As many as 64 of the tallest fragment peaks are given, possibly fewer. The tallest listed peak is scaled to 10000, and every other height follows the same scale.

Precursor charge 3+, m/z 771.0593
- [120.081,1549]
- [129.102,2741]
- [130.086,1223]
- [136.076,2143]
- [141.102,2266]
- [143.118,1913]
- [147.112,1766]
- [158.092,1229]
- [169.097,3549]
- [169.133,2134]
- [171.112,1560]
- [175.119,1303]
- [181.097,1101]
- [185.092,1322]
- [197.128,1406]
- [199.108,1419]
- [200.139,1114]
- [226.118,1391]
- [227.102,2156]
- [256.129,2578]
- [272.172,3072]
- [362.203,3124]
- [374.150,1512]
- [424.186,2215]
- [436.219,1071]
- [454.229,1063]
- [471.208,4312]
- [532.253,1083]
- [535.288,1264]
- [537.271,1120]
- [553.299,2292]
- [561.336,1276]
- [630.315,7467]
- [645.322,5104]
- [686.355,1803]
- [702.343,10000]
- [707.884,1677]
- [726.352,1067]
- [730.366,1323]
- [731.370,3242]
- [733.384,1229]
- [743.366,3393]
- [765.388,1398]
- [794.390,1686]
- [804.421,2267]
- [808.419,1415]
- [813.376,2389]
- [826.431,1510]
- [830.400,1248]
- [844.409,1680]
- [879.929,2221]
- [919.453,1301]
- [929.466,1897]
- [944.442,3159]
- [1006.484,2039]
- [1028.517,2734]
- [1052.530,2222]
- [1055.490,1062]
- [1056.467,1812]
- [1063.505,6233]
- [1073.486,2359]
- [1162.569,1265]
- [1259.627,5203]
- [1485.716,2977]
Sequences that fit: {"PASPTVATTPEPVGSDAGDKNATK": "very likely, 90%"}
Error: +9.6 ppm
Bonds covered: 15 of 23
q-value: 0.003
Protein: DNA (cytosine-5)-methyltransferase 3A (DNMT3A, Q9Y6K1)
Residues: 253-276
Protein's organism: Homo sapiens
Specificity: one end was not made by the enzyme
Stretches of unproven order: P1-A2, P4-T5, P10-E11, G18-D19, K20-T23
Peak identities:
| m/z | ion |
|---|---|
| 129.102 | y1-H2O |
| 130.086 | y1-NH3 |
| 141.102 | a2 |
| 143.118 | VA-CO internal |
| 147.112 | y1 |
| 169.097 | b2 |
| 169.133 | PV-CO internal |
| 171.112 | VA internal |
| 181.097 | PT-H2O internal |
| 185.092 | SP internal |
| 197.128 | PV internal |
| 199.108 | PT internal |
| 227.102 | PE internal |
| 256.129 | b3 |
| 436.219 | b5-H2O |
| 454.229 | b5 |
| 532.253 | y11^2 |
| 535.288 | b6-H2O |
| 553.299 | b6 |
| 561.336 | y5 |
| 630.315 | y13^2 |
| 733.384 | y7 |
| 743.366 | y15^2 |
| 804.421 | y8 |
| 808.419 | b9-H2O |
| 826.431 | b9 |
| 844.409 | y17^2 |
| 879.929 | y18^2 |
| 919.453 | y9 |
| 929.466 | y19^2 |
| 1006.484 | y10 |
| 1028.517 | y21^2 |
| 1052.530 | b11 |
| 1063.505 | y11 |
| 1162.569 | y12 |
| 1259.627 | y13 |
| 1485.716 | y15 |

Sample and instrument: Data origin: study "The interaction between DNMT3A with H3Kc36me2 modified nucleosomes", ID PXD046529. The biological source of the sample is Homo sapiens. Sample conditions: material: recombinant DNMT3A1 (1-427) in complex with H3Kc36me2 nucleosomes; treatment: EDC/sulfo-NHS cross-linking; extract: gel bands above DNMT3A1 1-427, tryptic digest. Cleavage enzyme: trypsin. Analysis was carried out on Orbitrap Fusion Lumos.